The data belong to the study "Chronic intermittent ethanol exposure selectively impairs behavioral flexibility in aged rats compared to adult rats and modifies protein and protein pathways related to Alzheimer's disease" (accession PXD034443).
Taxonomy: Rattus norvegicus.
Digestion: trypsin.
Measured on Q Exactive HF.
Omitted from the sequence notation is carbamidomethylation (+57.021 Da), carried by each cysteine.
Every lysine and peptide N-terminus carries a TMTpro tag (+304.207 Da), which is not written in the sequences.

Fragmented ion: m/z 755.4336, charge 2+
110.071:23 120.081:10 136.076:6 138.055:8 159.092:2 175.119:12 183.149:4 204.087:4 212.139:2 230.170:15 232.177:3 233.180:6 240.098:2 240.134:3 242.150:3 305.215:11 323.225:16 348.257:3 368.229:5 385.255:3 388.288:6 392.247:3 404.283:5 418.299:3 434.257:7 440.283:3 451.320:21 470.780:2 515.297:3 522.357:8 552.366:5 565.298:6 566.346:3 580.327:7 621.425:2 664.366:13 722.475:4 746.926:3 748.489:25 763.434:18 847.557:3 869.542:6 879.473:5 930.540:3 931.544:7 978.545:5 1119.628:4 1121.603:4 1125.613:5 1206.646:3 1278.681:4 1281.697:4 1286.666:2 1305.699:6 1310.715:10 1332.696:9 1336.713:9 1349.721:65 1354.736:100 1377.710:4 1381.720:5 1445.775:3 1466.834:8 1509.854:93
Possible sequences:
1. SSTPTTVFPIR - good
PTMs: only the fixed ones | Elemental formula: C62[13C]7H113N15[15N]2O20 | Mass error: +0.2 ppm | Precursor neutral mass: 1508.853 Da | Order not shown by the fragments: S2-T3, P4-T6, P9-I10
Annotated peaks:
110.071 23 unassigned
120.081 10 imm(F)
136.076 6 unassigned
138.055 8 unassigned
159.092 2 unassigned
175.119 12 y1
183.149 4 unassigned
204.087 4 unassigned
212.139 2 unassigned
230.170 15 unassigned
232.177 3 unassigned
233.180 6 unassigned
240.098 2 unassigned
240.134 3 unassigned
242.150 3 unassigned
305.215 11 intact tag
323.225 16 unassigned
348.257 3 unassigned
368.229 5 y3-NH3
385.255 3 y3
388.288 6 unassigned
392.247 3 b1
404.283 5 unassigned
418.299 3 unassigned
434.257 7 unassigned
440.283 3 unassigned
451.320 21 unassigned
470.780 2 unassigned
515.297 3 y4-NH3
522.357 8 unassigned
552.366 5 unassigned
565.298 6 unassigned
566.346 3 unassigned
580.327 7 b3
621.425 2 unassigned
664.366 13 unassigned
722.475 4 unassigned
746.926 3 p-NH3++
748.489 25 unassigned
763.434 18 unassigned
847.557 3 unassigned
869.542 6 unassigned
879.473 5 b6
930.540 3 y8
931.544 7 unassigned
978.545 5 b7
1119.628 4 unassigned
1121.603 4 unassigned
1125.613 5 b8
1206.646 3 unassigned
1278.681 4 unassigned
1281.697 4 unassigned
1286.666 2 unassigned
1305.699 6 unassigned
1310.715 10 unassigned
1332.696 9 unassigned
1336.713 9 unassigned
1349.721 65 unassigned
1354.736 100 unassigned
1377.710 4 unassigned
1381.720 5 unassigned
1445.775 3 unassigned
1466.834 8 unassigned
1509.854 93 p